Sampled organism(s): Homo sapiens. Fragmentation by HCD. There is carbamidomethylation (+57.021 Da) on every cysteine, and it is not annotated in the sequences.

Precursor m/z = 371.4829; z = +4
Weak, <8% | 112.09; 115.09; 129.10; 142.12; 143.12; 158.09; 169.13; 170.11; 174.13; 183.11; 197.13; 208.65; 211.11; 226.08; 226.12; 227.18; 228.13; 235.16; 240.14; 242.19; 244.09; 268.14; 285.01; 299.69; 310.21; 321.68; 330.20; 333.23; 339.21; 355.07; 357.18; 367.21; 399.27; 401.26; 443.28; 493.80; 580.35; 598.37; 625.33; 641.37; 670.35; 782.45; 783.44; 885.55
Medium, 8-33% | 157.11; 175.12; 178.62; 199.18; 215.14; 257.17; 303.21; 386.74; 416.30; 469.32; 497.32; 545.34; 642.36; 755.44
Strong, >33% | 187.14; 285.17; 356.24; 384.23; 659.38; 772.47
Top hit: RQVITLLNELKR
Probability correct: 99%
Alternative assignments: n/a
Modified residues: none | Precursor error: -1.1 ppm
Annotation:
175.12 → y(1)+
303.21 → y(2)+
416.30 → y(3)+
208.65 → y(3)++
545.34 → y(4)+
659.38 → y(5)+
330.20 → y(5)++
772.47 → y(6)+
386.74 → y(6)++
885.55 → y(7)+
443.28 → y(7)++
493.80 → y(8)++
285.17 → b(2)+
384.23 → b(3)+
497.32 → b(4)+
598.37 → b(5)+
299.69 → b(5)++
157.11 → y(1)-H2O+
158.09 → y(1)-NH3+
399.27 → y(3)-NH3+
641.37 → y(5)-H2O+
642.36 → y(5)-NH3+
321.68 → y(5)-NH3++
755.44 → y(6)-NH3+
268.14 → b(2)-NH3+
367.21 → b(3)-NH3+
580.35 → b(5)-H2O+
257.17 → a(2)+
356.24 → a(3)+
469.32 → a(4)+
187.14 → internal-IT-CO
197.13 → internal-IT-H2O
199.18 → internal-LL-CO
215.14 → internal-IT
226.08 → internal-NE-H2O
227.18 → internal-LL
228.13 → internal-QV
242.19 → internal-LK
244.09 → internal-NE
357.18 → internal-LNE
112.09 → immonium R-NH3